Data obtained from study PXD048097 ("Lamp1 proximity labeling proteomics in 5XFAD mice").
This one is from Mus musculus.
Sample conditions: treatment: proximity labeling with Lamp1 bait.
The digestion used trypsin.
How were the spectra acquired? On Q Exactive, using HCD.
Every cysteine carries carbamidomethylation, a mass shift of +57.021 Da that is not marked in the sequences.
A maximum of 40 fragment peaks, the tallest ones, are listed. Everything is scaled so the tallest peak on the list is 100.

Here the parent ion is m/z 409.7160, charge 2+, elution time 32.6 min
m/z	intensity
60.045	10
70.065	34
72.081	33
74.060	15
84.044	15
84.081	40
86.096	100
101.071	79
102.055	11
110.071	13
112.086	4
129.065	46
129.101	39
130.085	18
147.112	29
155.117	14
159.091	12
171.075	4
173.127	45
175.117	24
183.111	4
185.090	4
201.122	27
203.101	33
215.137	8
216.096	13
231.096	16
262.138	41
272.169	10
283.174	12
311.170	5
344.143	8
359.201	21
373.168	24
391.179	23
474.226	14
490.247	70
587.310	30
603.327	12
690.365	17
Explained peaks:
m/z 147.112: y1
m/z 262.138: y2
m/z 391.179: y3
m/z 490.247: y4
m/z 603.327: y5
m/z 690.365: y6
m/z 129.065: b2
m/z 216.096: b3
m/z 129.101: y1-18
m/z 130.085: y1-17
m/z 373.168: y3-18
m/z 311.170: b4-18
m/z 101.071: a2
m/z 173.127: internal SI-28
m/z 183.111: internal SI-18
m/z 201.122: internal SI
m/z 344.143: internal VED
m/z 60.045: imm. S
m/z 72.081: imm. V
m/z 84.044: imm. E-18
m/z 84.081: imm. K-17
m/z 86.096: imm. L/I
m/z 102.055: imm. E
Peptide call: GASIVEDK
Confidence in the match: almost certain
Modified residues: none
Calculated mass: 817.4181 Da
Error: -0.9 ppm
Explained intensity: 73%
Backbone bonds with an ion: 6 of 7
Source protein: Glutamate dehydrogenase 1, mitochondrial (Glud1, P26443)
Location: 77-84
Protein's organism: Mus musculus
Order not shown by the fragments: G1-A2